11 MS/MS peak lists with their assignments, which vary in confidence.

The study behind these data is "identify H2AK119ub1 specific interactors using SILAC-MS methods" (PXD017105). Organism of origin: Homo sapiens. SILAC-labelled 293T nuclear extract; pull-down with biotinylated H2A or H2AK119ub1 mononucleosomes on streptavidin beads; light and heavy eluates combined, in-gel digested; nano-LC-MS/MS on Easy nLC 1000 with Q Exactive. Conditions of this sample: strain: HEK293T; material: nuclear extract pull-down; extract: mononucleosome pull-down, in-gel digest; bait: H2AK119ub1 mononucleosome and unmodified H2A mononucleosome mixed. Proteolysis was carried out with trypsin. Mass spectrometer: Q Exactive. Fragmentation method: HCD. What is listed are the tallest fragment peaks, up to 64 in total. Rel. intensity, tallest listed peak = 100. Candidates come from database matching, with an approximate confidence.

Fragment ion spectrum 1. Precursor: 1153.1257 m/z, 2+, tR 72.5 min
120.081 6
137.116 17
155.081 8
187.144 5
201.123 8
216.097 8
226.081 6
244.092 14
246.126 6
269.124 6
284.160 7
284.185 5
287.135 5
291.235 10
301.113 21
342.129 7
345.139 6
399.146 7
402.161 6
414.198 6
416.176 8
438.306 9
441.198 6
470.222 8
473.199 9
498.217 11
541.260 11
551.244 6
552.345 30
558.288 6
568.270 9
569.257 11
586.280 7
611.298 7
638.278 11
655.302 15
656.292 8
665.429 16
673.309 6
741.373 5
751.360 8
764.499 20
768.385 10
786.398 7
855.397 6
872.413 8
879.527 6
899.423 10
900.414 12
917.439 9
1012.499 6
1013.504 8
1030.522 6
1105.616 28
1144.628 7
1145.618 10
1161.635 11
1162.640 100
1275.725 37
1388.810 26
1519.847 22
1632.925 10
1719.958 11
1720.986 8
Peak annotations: y(2)+ 291.24, y(3)+ 438.31, y(4)+ 552.35, y(5)+ 665.43, y(6)+ 764.50, y(7)+ 879.53, y(9)+ 1105.62, y(10)+ 1162.64, y(11)+ 1275.73, y(12)+ 1388.81, y(13)+ 1519.85, y(14)+ 1632.93, y(15)+ 1719.96, b(3)+ 287.14, b(4)+ 416.18, b(5)+ 473.20, b(6)+ 586.28, b(7)+ 673.31, b(8)+ 786.40, b(9)+ 917.44, b(10)+ 1030.52, y(1)-H2O+ 137.12, y(10)-NH3+ 1145.62, b(2)-H2O+ 155.08, b(3)-H2O+ 269.12, b(4)-NH3+ 399.15, b(6)-H2O+ 568.27, b(6)-NH3+ 569.26, b(7)-H2O+ 655.30, b(7)-NH3+ 656.29, b(8)-H2O+ 768.39, b(9)-H2O+ 899.42, b(9)-NH3+ 900.41, b(10)-H2O+ 1012.50, b(10)-NH3+ 1013.50, a(6)+ 558.29, internal LS 201.12, internal TN 216.10, internal NE-H2O 226.08, internal NE 244.09, internal FK(+8) 284.19, internal NEG 301.11, internal PED 342.13, internal TNE 345.14, internal TNEG 402.16, internal NEGL 414.20, internal PEDV 441.20, imm. F 120.08
Possible peptides:
1. ATNEGLSLMLIGPEDVINFK(+8)K(+8) (99%)

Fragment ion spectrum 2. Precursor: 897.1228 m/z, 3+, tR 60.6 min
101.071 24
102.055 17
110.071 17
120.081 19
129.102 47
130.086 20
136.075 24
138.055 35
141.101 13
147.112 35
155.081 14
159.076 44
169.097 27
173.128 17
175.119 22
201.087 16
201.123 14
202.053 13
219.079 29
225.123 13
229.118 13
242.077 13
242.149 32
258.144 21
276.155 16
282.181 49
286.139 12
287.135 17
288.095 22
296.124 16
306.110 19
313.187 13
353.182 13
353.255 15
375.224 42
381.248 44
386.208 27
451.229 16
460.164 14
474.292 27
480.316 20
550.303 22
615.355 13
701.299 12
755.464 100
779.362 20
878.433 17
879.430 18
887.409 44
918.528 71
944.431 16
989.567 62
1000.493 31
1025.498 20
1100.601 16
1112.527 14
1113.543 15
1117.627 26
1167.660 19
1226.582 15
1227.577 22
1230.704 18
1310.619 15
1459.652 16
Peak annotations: no ion series assigned
Possible peptides: unknown

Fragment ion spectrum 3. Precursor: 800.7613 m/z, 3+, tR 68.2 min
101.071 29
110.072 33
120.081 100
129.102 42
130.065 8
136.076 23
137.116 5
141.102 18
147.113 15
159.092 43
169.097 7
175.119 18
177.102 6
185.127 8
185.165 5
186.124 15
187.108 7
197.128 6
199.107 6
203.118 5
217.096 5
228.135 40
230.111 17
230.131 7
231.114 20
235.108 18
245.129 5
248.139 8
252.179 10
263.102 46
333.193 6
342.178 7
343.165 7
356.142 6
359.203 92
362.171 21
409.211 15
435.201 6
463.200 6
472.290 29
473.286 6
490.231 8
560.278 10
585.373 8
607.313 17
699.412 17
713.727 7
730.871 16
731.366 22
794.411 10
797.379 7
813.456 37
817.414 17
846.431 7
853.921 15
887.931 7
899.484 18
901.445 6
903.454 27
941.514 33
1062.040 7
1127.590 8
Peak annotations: y(1)+ 175.12, y(3)+ 359.20, y(4)+ 472.29, y(5)+ 585.37, y(6)+ 699.41, y(7)+ 813.46, y(8)+ 941.51, y(9)+ 1127.59, y(14)++ 899.48, b(2)+ 263.10, b(3)+ 362.17, b(4)+ 490.23, b(7)+ 903.45, b(12)++ 794.41, y(3)-NH3+ 342.18, y(4)-NH3++ 228.14, a(2)+ 235.11, imm. Q 101.07, imm. F 120.08, imm. W 159.09
Possible peptides:
1. FDVQLKD(cam)LEKWQNNLLPSR (30%)
2. FDVQLK(cam)DLEKWQNNLLPSR (15%)
3. FDVQLKDLE(cam)KWQNNLLPSR (15%)
4. FDVQLKDLEK(cam)WQNNLLPSR (10%)
5. something unlisted (30%)

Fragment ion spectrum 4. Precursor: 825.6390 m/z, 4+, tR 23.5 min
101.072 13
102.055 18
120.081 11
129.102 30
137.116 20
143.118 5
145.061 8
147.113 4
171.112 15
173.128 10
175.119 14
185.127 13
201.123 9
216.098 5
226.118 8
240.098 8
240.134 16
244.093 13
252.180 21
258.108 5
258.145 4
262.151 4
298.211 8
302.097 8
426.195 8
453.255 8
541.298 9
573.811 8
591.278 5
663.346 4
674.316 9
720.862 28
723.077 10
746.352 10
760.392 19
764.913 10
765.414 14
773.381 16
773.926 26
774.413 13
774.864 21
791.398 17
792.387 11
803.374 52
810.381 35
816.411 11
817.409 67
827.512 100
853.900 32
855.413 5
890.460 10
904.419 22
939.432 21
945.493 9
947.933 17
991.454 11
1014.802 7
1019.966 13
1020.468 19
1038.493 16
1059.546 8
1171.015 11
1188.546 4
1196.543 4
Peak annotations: y(2)+ 252.18, y(4)+ 453.26, y(8)+ 810.38, y(9)+ 939.43, y(29)+++ 1014.80, b(2)+ 145.06, b(3)+ 258.15, b(11)+ 1038.49, y(1)-H2O+ 137.12, b(3)-H2O+ 240.13, imm. Q 101.07, imm. E 102.06
Possible peptides:
1. GSLGSQGAK(+8)DEPEEELQK(+8)GM(ox)GTVEGGDQSNPK(+8) (85%)
2. something unlisted (15%)

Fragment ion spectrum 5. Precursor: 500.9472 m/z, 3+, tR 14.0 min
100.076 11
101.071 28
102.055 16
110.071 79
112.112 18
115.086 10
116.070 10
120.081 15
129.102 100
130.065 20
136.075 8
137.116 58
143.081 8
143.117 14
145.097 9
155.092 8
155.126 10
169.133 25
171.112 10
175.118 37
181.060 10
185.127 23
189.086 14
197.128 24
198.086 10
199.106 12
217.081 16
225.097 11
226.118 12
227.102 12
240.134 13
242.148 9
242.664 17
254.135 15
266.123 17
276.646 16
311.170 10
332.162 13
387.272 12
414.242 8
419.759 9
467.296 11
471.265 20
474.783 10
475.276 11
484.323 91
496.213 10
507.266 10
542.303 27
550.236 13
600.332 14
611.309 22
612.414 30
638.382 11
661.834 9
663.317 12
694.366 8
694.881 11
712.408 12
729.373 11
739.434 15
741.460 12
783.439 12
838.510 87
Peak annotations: y(1)+ 175.12, y(3)+ 387.27, y(4)+ 484.32, y(4)++ 242.66, y(5)+ 612.41, y(6)+ 741.46, y(7)+ 838.51, y(7)++ 419.76, b(2)+ 197.13, b(3)+ 311.17, b(6)+ 663.32, b(6)++ 332.16, y(4)-NH3+ 467.30, y(8)-H2O++ 474.78, y(8)-NH3++ 475.28, a(1)+ 112.11, a(2)+ 169.13, internal PE-CO 199.11, internal SH 225.10, internal QP 226.12, internal PE 227.10, internal HQ 266.12, imm. Q 101.07, imm. E 102.06, imm. H 110.07
Possible peptides:
1. (+26)-LGNSHQPEKPLVR (80%)
2. something unlisted (20%)

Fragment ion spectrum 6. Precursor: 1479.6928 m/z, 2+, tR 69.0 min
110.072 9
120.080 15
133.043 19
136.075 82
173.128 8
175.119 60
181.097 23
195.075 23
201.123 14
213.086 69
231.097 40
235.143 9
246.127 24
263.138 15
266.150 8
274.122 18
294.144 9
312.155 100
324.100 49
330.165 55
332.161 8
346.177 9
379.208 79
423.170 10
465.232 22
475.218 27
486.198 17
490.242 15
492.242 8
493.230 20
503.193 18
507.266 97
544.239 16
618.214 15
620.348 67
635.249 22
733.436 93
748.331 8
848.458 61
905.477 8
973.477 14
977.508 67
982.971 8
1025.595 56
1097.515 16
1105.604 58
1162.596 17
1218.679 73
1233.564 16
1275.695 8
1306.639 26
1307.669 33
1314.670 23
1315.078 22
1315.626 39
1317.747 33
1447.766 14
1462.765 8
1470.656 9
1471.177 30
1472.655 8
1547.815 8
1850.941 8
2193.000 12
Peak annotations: y(1)+ 175.12, y(3)+ 379.21, y(4)+ 507.27, y(5)+ 620.35, y(6)+ 733.44, y(7)+ 848.46, y(8)+ 977.51, y(9)+ 1105.60, y(10)+ 1218.68, y(11)+ 1317.75, y(18)+ 2193.00, y(20)++ 1233.56, b(2)+ 231.10, b(3)+ 330.17, b(4)+ 493.23, y(4)-NH3+ 490.24, y(16)-H2O++ 973.48, b(2)-H2O+ 213.09, b(3)-H2O+ 312.16, b(4)-H2O+ 475.22, b(5)-H2O+ 635.25, b(6)-H2O+ 748.33, a(4)+ 465.23, precursor-NH3++ 1471.18, internal TV-CO 173.13, internal TV 201.12, internal VY-CO 235.14, internal C(cam)L-CO 246.13, internal VY 263.14, internal C(cam)L 274.12, internal YC(cam) 324.10, internal VYC(cam) 423.17, internal C(cam)LND 503.19, imm. F 120.08, imm. C(cam) 133.04, imm. Y 136.08
Possible peptides:
1. ETVYC(cam)LNDDD(cam)ETEVLKEDIIQGFR (15%)
2. ETVYC(cam)LNDD(cam)DETEVLKEDIIQGFR (15%)
3. ETVYC(cam)LNDDDE(cam)TEVLKEDIIQGFR (15%)
4. ETVYC(cam)LND(cam)DDETEVLKEDIIQGFR (15%)
5. something unlisted (40%)

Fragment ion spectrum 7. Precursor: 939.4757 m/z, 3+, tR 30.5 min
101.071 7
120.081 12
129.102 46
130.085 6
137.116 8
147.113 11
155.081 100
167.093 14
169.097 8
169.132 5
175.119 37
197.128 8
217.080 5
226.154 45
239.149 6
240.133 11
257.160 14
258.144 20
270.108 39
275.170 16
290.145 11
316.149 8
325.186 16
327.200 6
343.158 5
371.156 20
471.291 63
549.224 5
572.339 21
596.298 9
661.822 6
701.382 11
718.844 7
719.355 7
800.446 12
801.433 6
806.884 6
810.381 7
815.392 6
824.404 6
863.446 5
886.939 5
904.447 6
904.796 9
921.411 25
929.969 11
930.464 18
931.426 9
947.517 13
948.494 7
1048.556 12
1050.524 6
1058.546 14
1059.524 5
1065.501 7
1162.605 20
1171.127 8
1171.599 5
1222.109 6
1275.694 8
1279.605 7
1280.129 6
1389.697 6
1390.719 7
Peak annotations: y(1)+ 147.11, y(2)+ 275.17, y(4)+ 471.29, y(5)+ 572.34, y(6)+ 701.38, y(7)+ 800.45, y(8)+ 947.52, y(9)+ 1048.56, y(10)+ 1162.61, y(11)+ 1275.69, y(19)++ 1058.55, y(21)++ 1171.13, y(1)-H2O+ 129.10, y(1)-NH3+ 130.09, y(2)-H2O+ 257.16, y(2)-NH3+ 258.14, internal PVQ 325.19, internal TPK 327.20, internal D(cam)TP 371.16, imm. Q 101.07, imm. F 120.08
Possible peptides:
1. AMD(cam)TPKPAVSDEKNINTFVETPVQK (35%)
2. (cam)-AMDTPKPAVSDEKNINTFVETPVQK (25%)
3. AM(cam)DTPKPAVSDEKNINTFVETPVQK (10%)
4. something unlisted (30%)

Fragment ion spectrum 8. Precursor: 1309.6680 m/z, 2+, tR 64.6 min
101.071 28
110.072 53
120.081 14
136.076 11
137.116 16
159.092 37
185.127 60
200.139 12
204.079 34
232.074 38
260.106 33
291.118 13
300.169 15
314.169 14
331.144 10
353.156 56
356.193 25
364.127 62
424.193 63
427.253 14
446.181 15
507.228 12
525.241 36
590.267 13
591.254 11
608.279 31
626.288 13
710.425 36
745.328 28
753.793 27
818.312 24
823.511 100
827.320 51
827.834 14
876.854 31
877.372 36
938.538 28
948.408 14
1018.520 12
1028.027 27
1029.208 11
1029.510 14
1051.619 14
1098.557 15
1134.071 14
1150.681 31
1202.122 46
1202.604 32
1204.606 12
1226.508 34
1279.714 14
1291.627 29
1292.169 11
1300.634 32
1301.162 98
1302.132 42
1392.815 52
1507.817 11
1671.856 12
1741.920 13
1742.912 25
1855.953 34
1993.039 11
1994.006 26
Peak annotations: y(1)+ 185.13, y(2)+ 314.17, y(3)+ 427.25, y(5)+ 710.43, y(6)+ 823.51, y(7)+ 938.54, y(8)+ 1051.62, y(9)+ 1150.68, y(10)+ 1279.71, y(11)+ 1392.82, y(14)+ 1741.92, y(16)+ 1993.04, y(20)++ 1202.12, b(3)+ 353.16, b(4)+ 424.19, b(5)+ 525.24, b(6)+ 626.29, b(11)+ 1226.51, b(5)-H2O+ 507.23, b(6)-H2O+ 608.28, b(7)-H2O+ 745.33, precursor-NH3++ 1301.16, imm. H 110.07, imm. F 120.08, imm. Y 136.08, y(14)+ 13C 1742.91
Possible peptides:
1. NTHATTHNAYDLEVIDIFK(+8)IER(+10) (99%)

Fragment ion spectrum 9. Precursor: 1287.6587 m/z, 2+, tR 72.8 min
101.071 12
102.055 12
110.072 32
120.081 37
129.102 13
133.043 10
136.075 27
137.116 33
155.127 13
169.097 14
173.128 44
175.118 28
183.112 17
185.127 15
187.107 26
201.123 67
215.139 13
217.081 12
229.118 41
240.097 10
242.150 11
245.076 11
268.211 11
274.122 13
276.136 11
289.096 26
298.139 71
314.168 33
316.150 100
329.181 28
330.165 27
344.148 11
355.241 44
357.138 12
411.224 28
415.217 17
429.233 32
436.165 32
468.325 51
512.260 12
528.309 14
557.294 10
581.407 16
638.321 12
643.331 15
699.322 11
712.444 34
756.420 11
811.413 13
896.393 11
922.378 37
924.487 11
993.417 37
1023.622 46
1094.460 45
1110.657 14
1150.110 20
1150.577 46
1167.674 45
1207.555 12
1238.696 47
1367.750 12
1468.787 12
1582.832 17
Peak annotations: y(1)+ 155.13, y(2)+ 268.21, y(3)+ 355.24, y(4)+ 468.33, y(5)+ 581.41, y(6)+ 712.44, y(9)+ 1023.62, y(10)+ 1110.66, y(11)+ 1167.67, y(12)+ 1238.70, y(13)+ 1367.75, y(14)+ 1468.79, y(15)+ 1582.83, b(2)+ 229.12, b(3)+ 316.15, b(4)+ 429.23, b(5)+ 557.29, b(10)+ 1207.56, y(1)-H2O+ 137.12, b(3)-H2O+ 298.14, b(4)-H2O+ 411.22, b(6)-H2O+ 699.32, a(2)+ 201.12, internal TI 215.14, internal ES 217.08, internal IQ 242.15, internal QC(cam) 289.10, internal SIQ 329.18, internal ESI 330.17, internal QC(cam)F 436.17, imm. Q 101.07, imm. E 102.06, imm. F 120.08, imm. C(cam) 133.04
Possible peptides:
1. VESIQC(cam)FQNTEAGSPTIMLLSLK(+8) (99%)

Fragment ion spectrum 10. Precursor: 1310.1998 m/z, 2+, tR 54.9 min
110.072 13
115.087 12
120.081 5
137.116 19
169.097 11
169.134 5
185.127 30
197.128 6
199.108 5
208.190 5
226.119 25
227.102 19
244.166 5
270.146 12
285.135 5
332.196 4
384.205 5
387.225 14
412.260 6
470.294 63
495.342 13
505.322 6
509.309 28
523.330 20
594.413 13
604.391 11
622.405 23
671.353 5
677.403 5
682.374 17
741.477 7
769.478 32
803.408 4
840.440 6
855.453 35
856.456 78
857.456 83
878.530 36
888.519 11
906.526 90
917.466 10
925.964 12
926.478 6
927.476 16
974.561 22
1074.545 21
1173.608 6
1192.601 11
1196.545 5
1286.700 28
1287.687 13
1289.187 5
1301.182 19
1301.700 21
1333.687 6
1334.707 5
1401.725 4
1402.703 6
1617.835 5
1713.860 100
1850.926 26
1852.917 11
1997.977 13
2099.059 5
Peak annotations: y(1)+ 185.13, y(4)+ 470.29, y(6)+ 682.37, y(8)+ 840.44, y(9)+ 927.48, y(10)+ 1074.55, y(11)+ 1173.61, y(12)+ 1286.70, y(13)+ 1401.73, y(16)+ 1713.86, y(17)+ 1850.93, y(17)++ 925.96, y(18)+ 1997.98, y(22)++ 1192.60, b(5)+ 523.33, b(6)+ 622.41, b(7)+ 769.48, b(8)+ 906.53, b(12)+ 1333.69, y(17)-NH3++ 917.47, b(5)-H2O+ 505.32, b(6)-H2O+ 604.39, b(8)-H2O+ 888.52, a(2)+ 208.19, a(7)+ 741.48, a(8)+ 878.53, precursor-H2O++ 1301.18, precursor-NH3++ 1301.70, internal FH 285.14, internal VFH 384.21, internal VTSV 387.23, imm. H 110.07, imm. F 120.08
Possible peptides:
1. K(+8)VTSVVFHPSQDLVFSASPDATIR(+10) (99%)

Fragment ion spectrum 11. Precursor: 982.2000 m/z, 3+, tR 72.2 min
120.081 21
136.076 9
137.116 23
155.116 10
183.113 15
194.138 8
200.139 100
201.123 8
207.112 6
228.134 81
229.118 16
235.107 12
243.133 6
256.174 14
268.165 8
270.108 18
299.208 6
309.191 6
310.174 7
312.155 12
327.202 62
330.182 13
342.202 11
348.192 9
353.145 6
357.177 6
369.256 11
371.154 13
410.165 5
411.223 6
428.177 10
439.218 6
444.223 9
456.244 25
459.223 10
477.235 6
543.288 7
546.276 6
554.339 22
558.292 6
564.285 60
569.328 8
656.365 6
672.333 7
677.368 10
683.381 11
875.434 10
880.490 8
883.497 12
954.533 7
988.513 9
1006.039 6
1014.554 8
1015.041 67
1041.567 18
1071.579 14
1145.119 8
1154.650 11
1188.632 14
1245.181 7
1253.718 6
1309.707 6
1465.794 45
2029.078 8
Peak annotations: y(2)+ 256.17, y(3)+ 369.26, y(5)+ 554.34, y(6)+ 683.38, y(8)+ 883.50, y(9)+ 954.53, y(10)+ 1041.57, y(11)+ 1154.65, y(12)+ 1253.72, y(14)+ 1465.79, y(17)++ 880.49, y(20)+ 2029.08, y(20)++ 1015.04, y(21)++ 1071.58, y(22)++ 1145.12, y(23)++ 1188.63, y(24)++ 1245.18, y(25)++ 1309.71, b(2)+ 228.13, b(3)+ 327.20, b(4)+ 456.24, b(5)+ 569.33, b(6)+ 656.37, y(1)-H2O+ 137.12, y(20)-H2O++ 1006.04, b(3)-H2O+ 309.19, b(3)-NH3+ 310.17, b(4)-NH3+ 439.22, a(2)+ 200.14, a(3)+ 299.21, internal LS-H2O 183.11, internal GK(+8) 194.14, internal LS 201.12, internal SF-CO 207.11, internal VE 229.12, internal SF 235.11, internal EL 243.13, internal LPG 268.17, internal PGD 270.11, internal PDV 312.16, internal LSF-H2O 330.18, internal LVE 342.20, internal LSF 348.19, internal PGDT 371.15, internal PGDTG 428.18, internal ELSF 477.24, internal PGDTGK(+8) 564.29, imm. F 120.08
Possible peptides:
1. NLVELSFLPGDTGK(+8)PDVLSASLEGQLTK(+8) (99%)